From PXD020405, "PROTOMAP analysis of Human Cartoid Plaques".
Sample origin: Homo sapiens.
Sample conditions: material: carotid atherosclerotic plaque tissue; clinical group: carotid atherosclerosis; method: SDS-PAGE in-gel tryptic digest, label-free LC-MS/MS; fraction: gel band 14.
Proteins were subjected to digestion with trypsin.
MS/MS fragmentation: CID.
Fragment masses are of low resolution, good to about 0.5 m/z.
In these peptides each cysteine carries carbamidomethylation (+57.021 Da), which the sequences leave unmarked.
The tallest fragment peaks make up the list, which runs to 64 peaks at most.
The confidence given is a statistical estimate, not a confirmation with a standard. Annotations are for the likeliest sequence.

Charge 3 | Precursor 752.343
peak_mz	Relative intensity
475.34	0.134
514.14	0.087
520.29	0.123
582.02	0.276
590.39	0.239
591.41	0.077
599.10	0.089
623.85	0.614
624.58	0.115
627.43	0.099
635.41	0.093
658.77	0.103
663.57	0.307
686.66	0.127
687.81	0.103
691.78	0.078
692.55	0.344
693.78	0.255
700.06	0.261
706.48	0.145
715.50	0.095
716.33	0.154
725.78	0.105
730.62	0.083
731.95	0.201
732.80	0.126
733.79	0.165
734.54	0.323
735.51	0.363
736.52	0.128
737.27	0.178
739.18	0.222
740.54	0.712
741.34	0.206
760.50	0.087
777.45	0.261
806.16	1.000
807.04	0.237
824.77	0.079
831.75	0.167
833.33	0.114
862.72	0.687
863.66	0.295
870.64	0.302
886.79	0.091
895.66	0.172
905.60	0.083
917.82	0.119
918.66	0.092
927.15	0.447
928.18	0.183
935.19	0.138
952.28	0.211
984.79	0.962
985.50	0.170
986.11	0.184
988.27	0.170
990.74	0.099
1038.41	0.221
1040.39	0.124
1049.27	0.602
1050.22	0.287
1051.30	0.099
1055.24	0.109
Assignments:
ion	m/z
y4	475.34
y5	590.39
y6	760.50
y13²⁺	806.16
y14²⁺	862.72
y15²⁺	927.15
y16²⁺	984.79
y17²⁺	1049.27
b12²⁺	691.78
b14²⁺	833.33
b17²⁺	990.74
b18²⁺	1055.24
b5-H2O	514.14
y5 13C	591.41
Best match: GTEDELDKYSEDLK[+42.0106]DAQEK
Chance of being right: 45%
Alternative assignments: GTEDELDK[+42.0106]YSEDLKDAQEK [40%]
The fragments leave the site open.
Observed mass: 2254.007 Da